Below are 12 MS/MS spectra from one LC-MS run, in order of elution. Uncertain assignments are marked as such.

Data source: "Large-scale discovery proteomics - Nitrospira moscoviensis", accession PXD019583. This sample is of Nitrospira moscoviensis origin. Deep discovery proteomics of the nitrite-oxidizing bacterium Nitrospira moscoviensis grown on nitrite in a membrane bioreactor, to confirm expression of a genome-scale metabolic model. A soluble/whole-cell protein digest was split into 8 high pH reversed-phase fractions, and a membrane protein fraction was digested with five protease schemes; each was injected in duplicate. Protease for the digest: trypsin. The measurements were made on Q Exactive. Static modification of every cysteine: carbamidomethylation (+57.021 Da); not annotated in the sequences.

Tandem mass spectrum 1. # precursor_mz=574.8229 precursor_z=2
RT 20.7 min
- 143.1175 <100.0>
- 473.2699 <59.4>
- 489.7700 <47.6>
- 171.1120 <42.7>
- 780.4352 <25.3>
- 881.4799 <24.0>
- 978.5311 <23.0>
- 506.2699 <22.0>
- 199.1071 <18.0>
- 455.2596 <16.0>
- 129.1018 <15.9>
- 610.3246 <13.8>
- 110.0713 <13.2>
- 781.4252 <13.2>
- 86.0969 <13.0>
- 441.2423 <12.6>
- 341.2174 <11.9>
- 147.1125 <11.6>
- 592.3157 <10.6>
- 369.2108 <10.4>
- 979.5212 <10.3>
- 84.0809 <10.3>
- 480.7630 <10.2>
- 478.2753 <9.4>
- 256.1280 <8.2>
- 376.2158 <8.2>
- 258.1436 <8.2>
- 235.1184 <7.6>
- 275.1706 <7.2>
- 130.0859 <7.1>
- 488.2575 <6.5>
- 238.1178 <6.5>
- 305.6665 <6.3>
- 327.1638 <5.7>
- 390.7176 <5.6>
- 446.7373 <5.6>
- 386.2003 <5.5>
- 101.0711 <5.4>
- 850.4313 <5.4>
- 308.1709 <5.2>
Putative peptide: GIPTGLHPTQK
Confidence: 0.99
Next best: -
Protein's organism: Nitrospira moscoviensis
Precursor neutral mass: 1147.631 Da
Stretches of unproven order: G1-I2, G5-L6
Peak labels:
imm K-NH3: 84.0809
imm L/I: 86.0969
imm Q: 101.0711
imm H: 110.0713
y1-H2O+: 129.1018
y1-NH3+: 130.0859
a2+: 143.1175
y1+: 147.1125
b2+: 171.1120
int. PT: 199.1071
int. HP: 235.1184
int. PTG-H2O: 238.1178
int. PTG: 256.1280
y2-NH3+: 258.1436
y2+: 275.1706
y5++: 305.6665
int. GLH: 308.1709
int. PTQ: 327.1638
a4+: 341.2174
b4+: 369.2108
y3+: 376.2158
y7++: 390.7176
y8++: 441.2423
y4-H2O+: 455.2596
y4+: 473.2699
y9-H2O++: 480.7630
y9++: 489.7700
int. PTGLH: 506.2699
y5-H2O+: 592.3157
y5+: 610.3246
y7+: 780.4352
y8+: 881.4799
y9+: 978.5311

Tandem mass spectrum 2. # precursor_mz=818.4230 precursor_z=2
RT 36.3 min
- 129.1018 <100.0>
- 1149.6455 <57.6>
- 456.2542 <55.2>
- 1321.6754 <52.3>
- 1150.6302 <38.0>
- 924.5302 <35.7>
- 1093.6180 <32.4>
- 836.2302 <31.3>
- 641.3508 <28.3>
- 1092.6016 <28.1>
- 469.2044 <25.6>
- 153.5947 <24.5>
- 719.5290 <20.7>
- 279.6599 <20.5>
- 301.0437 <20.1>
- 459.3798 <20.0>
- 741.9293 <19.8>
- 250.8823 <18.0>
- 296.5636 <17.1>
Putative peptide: EGKGDGPAGAILNPSPR
Confidence: 0.90
Next best: -
Protein's organism: Nitrospira moscoviensis
Precursor neutral mass: 1634.831 Da
Stretches of unproven order: E1-K3, G4-D5, P7-A8, G9-N13, P14-R17
Peak labels:
y4+: 456.2542
b5-H2O+: 469.2044
y9+: 924.5302
y11+: 1092.6016
y12+: 1149.6455
y14+: 1321.6754

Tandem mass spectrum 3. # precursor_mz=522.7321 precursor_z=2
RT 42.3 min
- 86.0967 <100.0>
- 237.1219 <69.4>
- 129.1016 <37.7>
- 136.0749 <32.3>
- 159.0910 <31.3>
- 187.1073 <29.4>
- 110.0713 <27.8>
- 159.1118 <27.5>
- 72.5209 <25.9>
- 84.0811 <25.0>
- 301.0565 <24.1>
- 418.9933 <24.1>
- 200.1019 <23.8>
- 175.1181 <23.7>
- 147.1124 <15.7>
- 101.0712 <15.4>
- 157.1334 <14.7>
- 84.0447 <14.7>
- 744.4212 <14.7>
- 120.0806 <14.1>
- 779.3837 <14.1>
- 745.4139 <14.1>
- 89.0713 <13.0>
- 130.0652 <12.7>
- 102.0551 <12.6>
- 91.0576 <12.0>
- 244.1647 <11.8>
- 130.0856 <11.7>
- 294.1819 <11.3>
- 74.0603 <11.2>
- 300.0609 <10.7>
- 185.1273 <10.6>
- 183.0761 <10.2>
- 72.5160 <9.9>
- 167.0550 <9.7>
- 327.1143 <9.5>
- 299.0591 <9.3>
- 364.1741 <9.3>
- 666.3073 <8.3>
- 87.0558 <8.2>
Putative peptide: TYNM(ox)TGWR
Confidence: 0.90
Next best: -
Protein's organism: Nitrospira moscoviensis
Precursor neutral mass: 1043.450 Da
Stretches of unproven order: T1-N3, M4-W7
Peak labels:
a1+: 74.0603
imm N: 87.0558
imm Y: 136.0749
imm W: 159.0910
y1+: 175.1181
a2+: 237.1219
y5+: 666.3073

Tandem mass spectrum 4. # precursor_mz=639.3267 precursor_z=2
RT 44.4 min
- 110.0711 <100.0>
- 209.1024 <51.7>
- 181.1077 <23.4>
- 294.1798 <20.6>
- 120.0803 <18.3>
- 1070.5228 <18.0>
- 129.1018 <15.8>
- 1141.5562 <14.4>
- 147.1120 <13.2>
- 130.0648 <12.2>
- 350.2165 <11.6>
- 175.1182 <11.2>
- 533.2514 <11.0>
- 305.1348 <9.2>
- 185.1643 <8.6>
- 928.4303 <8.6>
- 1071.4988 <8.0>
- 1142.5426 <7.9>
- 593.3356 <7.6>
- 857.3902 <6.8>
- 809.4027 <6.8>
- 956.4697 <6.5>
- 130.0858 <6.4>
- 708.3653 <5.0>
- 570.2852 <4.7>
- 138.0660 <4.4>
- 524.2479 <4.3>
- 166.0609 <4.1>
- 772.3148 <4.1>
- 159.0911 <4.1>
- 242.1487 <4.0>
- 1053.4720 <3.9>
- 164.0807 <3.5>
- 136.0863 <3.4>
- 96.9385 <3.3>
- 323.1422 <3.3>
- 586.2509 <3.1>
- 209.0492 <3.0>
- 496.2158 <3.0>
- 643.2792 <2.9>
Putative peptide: VIHATADFEFK
Confidence: 0.99
Next best: -
Protein's organism: Nitrospira moscoviensis
Precursor neutral mass: 1276.639 Da
Stretches of unproven order: V1-I2, T5-A6, F8-E9
Peak labels:
imm H: 110.0711
imm F: 120.0803
y1-H2O+: 129.1018
y1-NH3+: 130.0858
y1+: 147.1120
int. HA-CO: 181.1077
a2+: 185.1643
int. HA: 209.1024
y2+: 294.1798
b3+: 350.2165
y9-H2O++: 524.2479
y9++: 533.2514
y4+: 570.2852
b6+: 593.3356
b7+: 708.3653
y7+: 857.3902
y8+: 928.4303

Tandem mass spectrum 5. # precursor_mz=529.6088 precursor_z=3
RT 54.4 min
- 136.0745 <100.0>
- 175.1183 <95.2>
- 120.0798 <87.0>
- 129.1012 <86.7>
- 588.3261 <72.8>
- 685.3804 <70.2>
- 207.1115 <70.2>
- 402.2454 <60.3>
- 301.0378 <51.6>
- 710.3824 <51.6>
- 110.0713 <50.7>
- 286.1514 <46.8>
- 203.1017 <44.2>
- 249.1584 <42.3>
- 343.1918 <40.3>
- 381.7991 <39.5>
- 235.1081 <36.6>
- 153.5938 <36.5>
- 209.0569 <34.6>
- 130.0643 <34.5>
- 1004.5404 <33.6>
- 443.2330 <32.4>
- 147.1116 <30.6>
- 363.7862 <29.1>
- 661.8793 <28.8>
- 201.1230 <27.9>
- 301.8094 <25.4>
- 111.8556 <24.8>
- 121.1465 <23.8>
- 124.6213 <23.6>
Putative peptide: TEKDLIDSPWVQR
Confidence: 0.90
Next best: -
Protein's organism: Nitrospira moscoviensis
Precursor neutral mass: 1585.805 Da
Stretches of unproven order: T1-S8, V11-Q12
Peak labels:
y1+: 175.1183
a2+: 203.1017
y2-NH3+: 286.1514
y5++: 343.1918
y3+: 402.2454
y4+: 588.3261
y5+: 685.3804

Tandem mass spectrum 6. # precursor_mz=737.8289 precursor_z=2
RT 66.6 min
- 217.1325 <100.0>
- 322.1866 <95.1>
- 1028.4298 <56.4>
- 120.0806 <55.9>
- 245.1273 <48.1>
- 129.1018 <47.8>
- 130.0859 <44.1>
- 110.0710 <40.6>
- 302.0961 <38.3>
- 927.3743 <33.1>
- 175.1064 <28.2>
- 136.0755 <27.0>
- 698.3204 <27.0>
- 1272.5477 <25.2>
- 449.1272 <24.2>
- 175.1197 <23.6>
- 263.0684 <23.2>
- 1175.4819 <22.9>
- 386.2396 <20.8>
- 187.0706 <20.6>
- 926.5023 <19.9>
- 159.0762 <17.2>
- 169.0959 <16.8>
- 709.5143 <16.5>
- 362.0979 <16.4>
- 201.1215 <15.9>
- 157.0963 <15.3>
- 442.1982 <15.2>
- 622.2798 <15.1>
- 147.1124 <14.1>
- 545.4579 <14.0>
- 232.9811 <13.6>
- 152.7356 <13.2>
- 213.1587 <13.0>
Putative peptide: TTPFTNDNFDFR
Confidence: 0.90
Next best: -
Protein's organism: Nitrospira moscoviensis
Precursor neutral mass: 1473.643 Da
Stretches of unproven order: N6-D7, N8-D10
Peak labels:
imm F: 120.0806
a2+: 175.1064
y1+: 175.1197
y2+: 322.1866
y5+: 698.3204
y7+: 927.3743
y8+: 1028.4298
y9+: 1175.4819
y10+: 1272.5477

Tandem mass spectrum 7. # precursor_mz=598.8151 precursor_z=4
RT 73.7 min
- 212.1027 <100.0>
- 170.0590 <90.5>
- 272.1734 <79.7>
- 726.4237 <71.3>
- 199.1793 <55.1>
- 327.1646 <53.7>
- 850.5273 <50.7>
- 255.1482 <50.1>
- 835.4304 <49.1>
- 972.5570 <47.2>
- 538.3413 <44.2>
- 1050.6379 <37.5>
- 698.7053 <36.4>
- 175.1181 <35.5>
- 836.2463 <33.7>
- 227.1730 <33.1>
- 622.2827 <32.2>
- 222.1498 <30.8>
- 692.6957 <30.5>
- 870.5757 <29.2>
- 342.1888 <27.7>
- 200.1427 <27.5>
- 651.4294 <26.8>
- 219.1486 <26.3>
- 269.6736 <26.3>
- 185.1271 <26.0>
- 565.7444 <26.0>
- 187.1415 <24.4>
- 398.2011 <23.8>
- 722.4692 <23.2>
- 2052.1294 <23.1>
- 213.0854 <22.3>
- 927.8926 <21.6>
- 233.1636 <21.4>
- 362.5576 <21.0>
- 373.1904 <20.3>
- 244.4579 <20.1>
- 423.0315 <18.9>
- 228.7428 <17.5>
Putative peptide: WIFADRAEESHSLQALHILR
Confidence: 0.90
Next best: -
Protein's organism: Nitrospira moscoviensis
Precursor neutral mass: 2391.231 Da
Stretches of unproven order: W1-H11, S12-L13, H17-L19
Peak labels:
y1+: 175.1181
y4++: 269.6736
a2+: 272.1734
y4+: 538.3413
y5+: 651.4294
y6+: 722.4692
y7+: 850.5273
y9+: 1050.6379

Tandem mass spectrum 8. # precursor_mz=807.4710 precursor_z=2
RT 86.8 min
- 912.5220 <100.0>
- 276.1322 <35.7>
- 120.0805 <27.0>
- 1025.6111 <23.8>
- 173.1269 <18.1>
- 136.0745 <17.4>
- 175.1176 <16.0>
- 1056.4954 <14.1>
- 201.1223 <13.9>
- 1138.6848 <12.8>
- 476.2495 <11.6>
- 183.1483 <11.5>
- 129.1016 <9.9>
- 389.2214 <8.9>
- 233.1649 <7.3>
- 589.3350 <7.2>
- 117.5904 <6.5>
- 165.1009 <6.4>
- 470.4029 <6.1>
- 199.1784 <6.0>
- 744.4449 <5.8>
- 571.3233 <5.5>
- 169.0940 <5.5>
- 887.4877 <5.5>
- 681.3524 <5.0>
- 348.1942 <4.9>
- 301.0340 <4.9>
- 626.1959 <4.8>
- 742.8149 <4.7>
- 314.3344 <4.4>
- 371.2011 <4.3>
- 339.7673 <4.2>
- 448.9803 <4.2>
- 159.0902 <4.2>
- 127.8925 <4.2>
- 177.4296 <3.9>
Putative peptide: TVFQIIPAGSILQAR
Confidence: 0.99
Next best: -
Protein's organism: Nitrospira moscoviensis
Precursor neutral mass: 1612.927 Da
Stretches of unproven order: T1-V2, P7-A8, G9-A14
Peak labels:
imm F: 120.0805
a2+: 173.1269
y1+: 175.1176
b2+: 201.1223
int. FQ: 276.1322
b3+: 348.1942
b4+: 476.2495
b5-H2O+: 571.3233
b5+: 589.3350
y7+: 744.4449
y9+: 912.5220
y10+: 1025.6111
y11+: 1138.6848

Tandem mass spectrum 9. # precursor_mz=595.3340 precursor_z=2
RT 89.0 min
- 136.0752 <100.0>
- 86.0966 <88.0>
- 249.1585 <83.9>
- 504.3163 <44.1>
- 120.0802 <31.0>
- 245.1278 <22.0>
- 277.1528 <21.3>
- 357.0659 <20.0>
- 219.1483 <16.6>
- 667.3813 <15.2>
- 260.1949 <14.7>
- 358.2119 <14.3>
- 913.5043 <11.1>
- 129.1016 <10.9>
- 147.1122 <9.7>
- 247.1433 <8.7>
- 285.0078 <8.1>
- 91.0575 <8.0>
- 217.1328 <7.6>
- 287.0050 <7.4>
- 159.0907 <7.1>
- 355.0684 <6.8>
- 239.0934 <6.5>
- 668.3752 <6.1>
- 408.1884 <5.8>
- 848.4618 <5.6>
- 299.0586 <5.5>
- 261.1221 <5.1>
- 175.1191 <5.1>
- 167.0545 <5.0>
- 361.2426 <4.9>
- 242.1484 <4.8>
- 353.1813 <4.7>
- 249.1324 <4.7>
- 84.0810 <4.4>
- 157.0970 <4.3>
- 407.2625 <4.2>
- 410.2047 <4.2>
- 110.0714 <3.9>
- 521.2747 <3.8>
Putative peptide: YIFVYPFLK
Confidence: 0.99
Next best: -
Protein's organism: Nitrospira moscoviensis
Precursor neutral mass: 1188.653 Da
Stretches of unproven order: Y1-I2, F3-V4
Peak labels:
imm K-NH3: 84.0810
imm L/I: 86.0966
imm F: 120.0802
y1-H2O+: 129.1016
imm Y: 136.0752
y1+: 147.1122
int. PF-CO: 217.1328
int. FV-CO: 219.1483
int. PF: 245.1278
int. FV: 247.1433
a2+: 249.1585
y2+: 260.1949
int. YP: 261.1221
b2+: 277.1528
int. PFL: 358.2119
y3+: 407.2625
int. YPF: 408.1884
int. FVY: 410.2047
y4+: 504.3163
int. YPFL: 521.2747
y5+: 667.3813
y7+: 913.5043

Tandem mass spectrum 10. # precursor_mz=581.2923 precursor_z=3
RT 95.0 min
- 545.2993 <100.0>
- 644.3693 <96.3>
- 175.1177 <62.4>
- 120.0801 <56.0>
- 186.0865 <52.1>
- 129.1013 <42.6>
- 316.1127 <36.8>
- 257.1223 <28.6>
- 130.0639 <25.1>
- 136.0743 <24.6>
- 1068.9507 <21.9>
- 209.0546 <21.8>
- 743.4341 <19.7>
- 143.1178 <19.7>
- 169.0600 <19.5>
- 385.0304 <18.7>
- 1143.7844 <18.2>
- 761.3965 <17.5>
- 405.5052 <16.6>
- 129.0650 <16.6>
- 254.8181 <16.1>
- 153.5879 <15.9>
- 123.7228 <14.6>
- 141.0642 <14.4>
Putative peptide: GQAADEALDQVVAALDR
Confidence: 0.90
Next best: -
Protein's organism: Nitrospira moscoviensis
Precursor neutral mass: 1740.855 Da
Stretches of unproven order: G1-Q2, A4-Q10, A13-D16
Peak labels:
b2-NH3+: 169.0600
y1+: 175.1177
b2+: 186.0865
b3+: 257.1223
int. ADE: 316.1127
y5+: 545.2993
y6+: 644.3693
y7+: 743.4341

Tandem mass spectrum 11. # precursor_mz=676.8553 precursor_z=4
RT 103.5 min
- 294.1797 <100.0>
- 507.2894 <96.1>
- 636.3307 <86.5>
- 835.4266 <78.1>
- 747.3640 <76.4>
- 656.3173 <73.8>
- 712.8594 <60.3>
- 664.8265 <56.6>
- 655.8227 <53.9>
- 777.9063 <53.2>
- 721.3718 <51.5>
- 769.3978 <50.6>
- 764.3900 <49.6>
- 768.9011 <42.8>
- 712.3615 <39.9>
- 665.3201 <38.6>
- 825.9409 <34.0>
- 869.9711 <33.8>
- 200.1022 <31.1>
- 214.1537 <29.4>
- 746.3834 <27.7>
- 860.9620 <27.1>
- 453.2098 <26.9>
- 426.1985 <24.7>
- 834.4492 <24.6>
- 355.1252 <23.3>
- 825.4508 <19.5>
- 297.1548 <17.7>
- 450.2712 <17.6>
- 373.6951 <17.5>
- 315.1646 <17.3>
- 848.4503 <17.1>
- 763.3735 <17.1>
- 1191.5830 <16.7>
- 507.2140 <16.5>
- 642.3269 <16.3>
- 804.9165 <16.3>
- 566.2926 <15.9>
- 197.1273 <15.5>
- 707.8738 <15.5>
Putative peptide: QLKDDYLSVEHILLAMAQEGGVFK
Confidence: 0.99
Next best: -
Protein's organism: Nitrospira moscoviensis
Precursor neutral mass: 2703.392 Da
Stretches of unproven order: Q1-E10, F23-K24
Peak labels:
y3++: 197.1273
int. AQ: 200.1022
a2+: 214.1537
y2+: 294.1797
y7-H2O++: 373.6951
y4+: 450.2712
int. SVEH: 453.2098
y5+: 507.2894
y6+: 636.3307
b11-H2O++: 655.8227
b11-NH3++: 656.3173
b11++: 664.8265
b12-H2O++: 712.3615
b12-NH3++: 712.8594
b12++: 721.3718
y7-H2O+: 746.3834
y7-NH3+: 747.3640
y7+: 764.3900
b13-H2O++: 768.9011
b13-NH3++: 769.3978
b13++: 777.9063
b14-H2O++: 825.4508
b14-NH3++: 825.9409
b14++: 834.4492
y8+: 835.4266
b15-H2O++: 860.9620
b15++: 869.9711
b10+: 1191.5830

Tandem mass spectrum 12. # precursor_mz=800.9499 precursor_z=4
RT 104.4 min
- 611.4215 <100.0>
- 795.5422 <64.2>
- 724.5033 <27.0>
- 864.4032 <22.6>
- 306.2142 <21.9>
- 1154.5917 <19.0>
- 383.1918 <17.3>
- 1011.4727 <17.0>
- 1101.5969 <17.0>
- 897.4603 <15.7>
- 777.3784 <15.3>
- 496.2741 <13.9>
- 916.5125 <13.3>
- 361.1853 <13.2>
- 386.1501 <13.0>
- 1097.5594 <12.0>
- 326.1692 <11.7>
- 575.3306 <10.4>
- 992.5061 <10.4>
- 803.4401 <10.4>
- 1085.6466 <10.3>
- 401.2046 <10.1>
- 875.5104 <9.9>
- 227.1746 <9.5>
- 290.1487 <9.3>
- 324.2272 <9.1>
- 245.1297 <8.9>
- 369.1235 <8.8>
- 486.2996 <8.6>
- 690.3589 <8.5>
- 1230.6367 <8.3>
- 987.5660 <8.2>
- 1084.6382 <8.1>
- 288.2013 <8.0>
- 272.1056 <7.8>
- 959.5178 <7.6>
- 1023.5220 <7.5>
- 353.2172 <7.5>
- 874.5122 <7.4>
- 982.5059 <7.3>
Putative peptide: ETIGIVFQAFHLVHGLTAEENVALPLLLR
Confidence: 0.60
Next best: another sequence or form (0.40)
Precursor neutral mass: 3199.770 Da
Peak labels:
int. LL: 227.1746
y2+: 288.2013
y5++: 306.2142
int. LPL: 324.2272
b3-H2O+: 326.1692
b4-H2O+: 383.1918
b4+: 401.2046
b5-H2O+: 496.2741
y5+: 611.4215
y6+: 724.5033
y7+: 795.5422
b9+: 959.5178
b23-NH3++: 1230.6367